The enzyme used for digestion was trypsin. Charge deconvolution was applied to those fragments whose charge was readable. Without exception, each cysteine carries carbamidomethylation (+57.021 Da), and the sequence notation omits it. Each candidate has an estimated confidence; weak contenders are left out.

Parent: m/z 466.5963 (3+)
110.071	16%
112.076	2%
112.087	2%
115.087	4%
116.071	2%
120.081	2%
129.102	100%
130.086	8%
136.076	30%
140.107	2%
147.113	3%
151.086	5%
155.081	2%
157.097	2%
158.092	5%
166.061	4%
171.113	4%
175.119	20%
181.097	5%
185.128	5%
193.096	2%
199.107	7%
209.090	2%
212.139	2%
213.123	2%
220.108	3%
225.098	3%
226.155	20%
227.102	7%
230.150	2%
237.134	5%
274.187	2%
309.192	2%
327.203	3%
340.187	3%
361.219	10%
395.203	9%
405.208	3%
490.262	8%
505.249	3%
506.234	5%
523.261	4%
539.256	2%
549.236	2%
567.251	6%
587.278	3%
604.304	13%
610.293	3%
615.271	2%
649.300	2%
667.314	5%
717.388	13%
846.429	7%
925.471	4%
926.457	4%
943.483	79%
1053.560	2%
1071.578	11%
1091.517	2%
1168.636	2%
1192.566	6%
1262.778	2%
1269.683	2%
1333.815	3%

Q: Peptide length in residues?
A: It contains 12 residues.

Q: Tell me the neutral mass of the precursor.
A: It is 1396.767 Da, since (m/z − 1.00728) × 3 gives that value.

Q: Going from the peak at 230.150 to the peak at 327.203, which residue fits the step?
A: A gap of 97.053 fits proline (P), residue mass 97.053.

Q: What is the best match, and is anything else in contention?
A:
1. KTPKPELNESVR - almost certain, 99%

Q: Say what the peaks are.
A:
175.119 → y1 +R
274.187 → y2 +V
361.219 → y3 +S
490.262 → y4 +E
604.304 → y5 +N
717.388 → y6 +L
846.429 → y7 +E
943.483 → y8 +P
1071.578 → y9 +K
1168.636 → y10 +P
1269.683 → y11 +T
230.150 → b2 +KT
327.203 → b3 +P
158.092 → y1-NH3
587.278 → y5-NH3
925.471 → y8-H2O
926.457 → y8-NH3
1053.560 → y9-H2O
212.139 → b2-H2O
213.123 → b2-NH3
309.192 → b3-H2O
340.187 → PEL internal
112.087 → imm R-NH3

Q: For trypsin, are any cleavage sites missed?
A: 1 skipped, after K1.

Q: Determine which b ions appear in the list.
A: b2 and b3.

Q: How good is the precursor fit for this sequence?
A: The computed m/z is 466.5964; the error is therefore -0.3 ppm.